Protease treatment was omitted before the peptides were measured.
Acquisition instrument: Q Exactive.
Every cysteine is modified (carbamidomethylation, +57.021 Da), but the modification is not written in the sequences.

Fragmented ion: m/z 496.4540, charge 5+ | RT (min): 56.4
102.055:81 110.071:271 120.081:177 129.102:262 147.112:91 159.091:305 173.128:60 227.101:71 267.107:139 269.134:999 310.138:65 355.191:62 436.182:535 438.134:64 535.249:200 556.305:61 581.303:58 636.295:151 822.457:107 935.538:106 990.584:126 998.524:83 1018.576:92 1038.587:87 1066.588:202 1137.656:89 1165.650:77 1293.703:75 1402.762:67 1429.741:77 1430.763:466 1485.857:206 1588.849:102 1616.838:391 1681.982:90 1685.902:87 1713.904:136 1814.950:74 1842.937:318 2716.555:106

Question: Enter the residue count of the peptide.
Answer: The peptide has 19 residues.

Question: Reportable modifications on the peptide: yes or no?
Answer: Nope.

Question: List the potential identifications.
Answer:
  HEWKKLIMVQHWPETVCEK (confidence 99%)

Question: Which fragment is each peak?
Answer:
mz,ion
147.112,y1+
436.182,y3+
535.249,y4+
636.295,y5+
267.107,b2+
355.191,b5++
822.457,b6+
935.538,b7+
1066.588,b8+
1165.650,b9+
1293.703,b10+
1430.763,b11+
1616.838,b12+
1713.904,b13+
1842.937,b14+
129.102,y1-H2O+
310.138,y5-NH3++
1038.587,a8+
1137.656,a9+
1402.762,a11+
1588.849,a12+
1685.902,a13+
1814.950,a14+
227.101,internal PE
102.055,Imm-E
110.071,Imm-H
159.091,Imm-W

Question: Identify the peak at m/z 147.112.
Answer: The ion at m/z 147.112 is y1+, corresponding to the last residue (K), charge 1+.

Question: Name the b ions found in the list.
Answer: b2, b5, b6, b7, b8, b9, b10, b11, b12, b13 and b14.